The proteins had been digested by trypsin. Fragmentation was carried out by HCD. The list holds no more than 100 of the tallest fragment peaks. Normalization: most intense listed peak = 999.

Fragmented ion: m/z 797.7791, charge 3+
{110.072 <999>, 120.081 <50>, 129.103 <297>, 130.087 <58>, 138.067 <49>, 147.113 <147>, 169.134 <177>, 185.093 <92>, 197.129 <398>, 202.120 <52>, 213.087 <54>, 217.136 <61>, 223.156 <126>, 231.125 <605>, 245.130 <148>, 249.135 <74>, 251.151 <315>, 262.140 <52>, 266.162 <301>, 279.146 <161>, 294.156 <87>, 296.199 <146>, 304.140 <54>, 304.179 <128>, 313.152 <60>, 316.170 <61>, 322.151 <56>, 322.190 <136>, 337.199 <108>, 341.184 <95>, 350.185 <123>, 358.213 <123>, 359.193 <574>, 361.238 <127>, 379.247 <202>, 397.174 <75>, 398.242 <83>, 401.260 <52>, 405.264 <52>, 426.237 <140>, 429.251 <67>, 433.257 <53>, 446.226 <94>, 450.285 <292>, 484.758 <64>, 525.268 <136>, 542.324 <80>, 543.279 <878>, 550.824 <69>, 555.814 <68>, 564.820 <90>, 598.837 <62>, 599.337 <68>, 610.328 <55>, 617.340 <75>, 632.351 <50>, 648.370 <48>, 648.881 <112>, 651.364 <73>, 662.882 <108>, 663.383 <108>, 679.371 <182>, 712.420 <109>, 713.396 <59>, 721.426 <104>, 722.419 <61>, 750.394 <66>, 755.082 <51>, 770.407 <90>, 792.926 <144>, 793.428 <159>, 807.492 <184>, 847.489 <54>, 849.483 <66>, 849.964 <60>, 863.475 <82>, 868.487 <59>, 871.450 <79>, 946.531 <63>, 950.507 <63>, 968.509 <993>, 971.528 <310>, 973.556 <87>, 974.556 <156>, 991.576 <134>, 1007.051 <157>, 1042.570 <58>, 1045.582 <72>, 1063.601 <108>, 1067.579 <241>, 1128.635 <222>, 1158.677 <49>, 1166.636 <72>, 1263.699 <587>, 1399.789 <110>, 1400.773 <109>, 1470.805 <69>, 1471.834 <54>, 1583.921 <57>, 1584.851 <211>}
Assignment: KHLAPFLPSHPVVPTGGIPSPDK
Match confidence: almost certain
Could also be: nothing close
PTMs: none
Molecular formula: C112H175N29O29
Intensity explained: 76%
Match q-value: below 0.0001
Measured neutral mass: 2390.315 Da
Residues whose order the peaks leave open: P5-L7, P8-S9
Assigned peaks: 147.113 (y1+); 262.140 (y2+); 359.193 (y3+); 446.226 (y4+); 543.279 (y5+); 770.407 (y8+); 871.450 (y9+); 968.509 (y10+); 484.758 (y10++); 1067.579 (y11+); 1166.636 (y12+); 1263.699 (y13+); 632.351 (y13++); 1584.851 (y16+); 792.926 (y16++); 971.528 (y19++); 1007.051 (y20++); 755.082 (y22+++); 266.162 (b2+); 379.247 (b3+); 450.285 (b4+); 807.492 (b7+); 991.576 (b9+); 1128.635 (b10+); 564.820 (b10++); 662.882 (b12++); 712.420 (b13++); 868.487 (b17++); 973.556 (b19++); 129.103 (y1-H2O+); 130.087 (y1-NH3+); 341.184 (y3-H2O+); 525.268 (y5-H2O+); 950.507 (y10-H2O+); 249.135 (b2-NH3+); 361.238 (b3-H2O+); 433.257 (b4-NH3+); 217.136 (b4-NH3++); 974.556 (b9-NH3+); 555.814 (b10-H2O++); 169.134 (int PV-CO); 185.093 (int PS); 197.129 (int PV); 213.087 (int PD); 223.156 (int HL-CO); 245.130 (int PF); 251.151 (int HL); 296.199 (int PVV); 304.140 (int PSH-H2O); 313.152 (int PTGG); 322.151 (int PSH); 322.190 (int HLA); 358.213 (int PFL); 397.174 (int PSPD); 426.237 (int PTGGI); 429.251 (int LAPF); 617.340 (int PSHPVV); 110.072 (Imm-H); 120.081 (Imm-F); 663.383 (b12++ 13C); 793.428 (y16++ 13C)